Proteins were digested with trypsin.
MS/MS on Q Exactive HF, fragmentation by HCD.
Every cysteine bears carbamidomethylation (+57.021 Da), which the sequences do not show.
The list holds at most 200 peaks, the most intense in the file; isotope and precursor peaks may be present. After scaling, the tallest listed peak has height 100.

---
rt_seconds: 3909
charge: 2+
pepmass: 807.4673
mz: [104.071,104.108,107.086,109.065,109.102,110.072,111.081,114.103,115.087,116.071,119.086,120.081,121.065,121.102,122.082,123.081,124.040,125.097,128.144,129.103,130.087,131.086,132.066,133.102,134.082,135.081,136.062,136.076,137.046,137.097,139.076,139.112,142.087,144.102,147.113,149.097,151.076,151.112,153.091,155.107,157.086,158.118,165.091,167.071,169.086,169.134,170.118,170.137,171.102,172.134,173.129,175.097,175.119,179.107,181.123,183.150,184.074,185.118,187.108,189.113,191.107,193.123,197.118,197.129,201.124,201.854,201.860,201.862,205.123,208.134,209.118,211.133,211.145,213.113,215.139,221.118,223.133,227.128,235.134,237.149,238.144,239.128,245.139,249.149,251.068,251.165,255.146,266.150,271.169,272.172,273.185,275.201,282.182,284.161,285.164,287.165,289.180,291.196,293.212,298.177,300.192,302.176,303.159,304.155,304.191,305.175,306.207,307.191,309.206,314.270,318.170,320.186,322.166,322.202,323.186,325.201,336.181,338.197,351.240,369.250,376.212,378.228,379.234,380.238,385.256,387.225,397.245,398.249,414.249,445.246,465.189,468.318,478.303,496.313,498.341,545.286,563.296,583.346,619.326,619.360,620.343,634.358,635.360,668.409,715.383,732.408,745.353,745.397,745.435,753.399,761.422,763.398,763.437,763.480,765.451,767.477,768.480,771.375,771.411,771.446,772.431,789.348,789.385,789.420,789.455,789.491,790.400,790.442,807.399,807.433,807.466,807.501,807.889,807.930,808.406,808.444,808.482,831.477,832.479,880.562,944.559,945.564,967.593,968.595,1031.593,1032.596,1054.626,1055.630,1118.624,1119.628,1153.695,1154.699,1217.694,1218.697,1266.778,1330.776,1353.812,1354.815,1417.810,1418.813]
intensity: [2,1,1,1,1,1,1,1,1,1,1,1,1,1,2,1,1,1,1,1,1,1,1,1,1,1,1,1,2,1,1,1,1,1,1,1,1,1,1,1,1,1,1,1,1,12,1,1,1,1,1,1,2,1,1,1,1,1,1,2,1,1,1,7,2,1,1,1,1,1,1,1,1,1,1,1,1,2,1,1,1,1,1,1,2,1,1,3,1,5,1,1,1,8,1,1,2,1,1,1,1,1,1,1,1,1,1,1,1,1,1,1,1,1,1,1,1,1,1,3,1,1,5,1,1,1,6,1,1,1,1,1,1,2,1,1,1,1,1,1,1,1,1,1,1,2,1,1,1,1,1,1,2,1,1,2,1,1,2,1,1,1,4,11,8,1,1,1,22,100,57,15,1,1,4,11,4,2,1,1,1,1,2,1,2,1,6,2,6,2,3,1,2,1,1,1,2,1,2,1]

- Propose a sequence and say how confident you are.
  PVSLVSSLVSM(ox)ILPR
Probability correct: 90%

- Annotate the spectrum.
  807.466  precursor(2+)
169.134  a2
284.161  b3
197.129  b2
1054.626  y10-64
1118.624  y10
397.245  b4
272.172  y2
379.234  b4-18
266.150  b3-18
1153.695  y11-64
369.250  a4
1217.694  y11
1353.812  y13-64
1119.628  y10 iso1
732.408  y6
831.477  y7
1055.630  y10-64 iso1
1417.810  y13
767.477  y7-64
967.593  y9-64
175.119  y1
1031.593  y9
496.313  b5
1354.815  y13-64 iso1
385.256  y3
668.409  y6-64
944.559  y8
300.192  internal-VSL
1218.697  y11 iso1
468.318  a5
1418.813  y13 iso1
880.562  y8-64
282.182  internal-VSL-18
1154.699  y11-64 iso1
1330.776  y12
832.479  y7 iso1
1032.596  y9 iso1
255.146  y2-17
380.238  b4-18 iso1
1266.778  y12-64
285.164  b3 iso1
398.249  b4 iso1
170.137  a2 iso1
583.346  b6
968.595  y9-64 iso1
768.480  y7-64 iso1
715.383  y6-17
498.341  y4
945.564  y8 iso1
387.225  internal-SLVS
765.451  b8-18
478.303  b5-18

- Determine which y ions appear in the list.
  y1, y2, y3, y4, y6, y7, y8, y9, y10, y11, y12 and y13.

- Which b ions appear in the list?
  b2, b3, b4, b5 and b6.

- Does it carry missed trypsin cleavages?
  None were missed.

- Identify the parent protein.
  Bifunctional inhibitor/plant lipid transfer protein/seed storage helical domain-containing protein (A0A3B5XT99, Triticum aestivum), residues 322 to 336; number of other genes with the same peptide: 101.